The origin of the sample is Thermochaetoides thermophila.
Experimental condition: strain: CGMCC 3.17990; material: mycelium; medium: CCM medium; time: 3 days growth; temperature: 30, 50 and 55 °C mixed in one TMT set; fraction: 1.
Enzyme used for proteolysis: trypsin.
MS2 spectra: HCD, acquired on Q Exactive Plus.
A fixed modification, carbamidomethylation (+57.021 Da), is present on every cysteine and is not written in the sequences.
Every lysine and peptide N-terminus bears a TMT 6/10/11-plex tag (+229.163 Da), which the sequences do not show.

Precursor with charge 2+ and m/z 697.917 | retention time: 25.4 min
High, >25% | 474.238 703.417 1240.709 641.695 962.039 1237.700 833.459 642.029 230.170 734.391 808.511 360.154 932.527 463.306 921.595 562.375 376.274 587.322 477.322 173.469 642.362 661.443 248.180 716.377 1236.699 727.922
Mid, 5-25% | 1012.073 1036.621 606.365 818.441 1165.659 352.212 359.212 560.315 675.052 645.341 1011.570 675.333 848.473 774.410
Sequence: EDIFVVSK (confidence 99%)
Modifications: only the fixed ones | Explained intensity: 45% | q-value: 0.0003 | Species: Chaetomium thermophilum | Residues the ladder does not order: none
Fragment matches: 230.170 [whole tag]; 359.212 [b(1)]; 376.274 [y(1)]; 463.306 [y(2)]; 474.238 [b(2)]; 562.375 [y(3)]; 587.322 [b(3)]; 661.443 [y(4)]; 716.377 [b(4)-H2O]; 734.391 [b(4)]; 808.511 [y(5)]; 833.459 [b(5)]; 921.595 [y(6)]; 932.527 [b(6)]; 1036.621 [y(7)]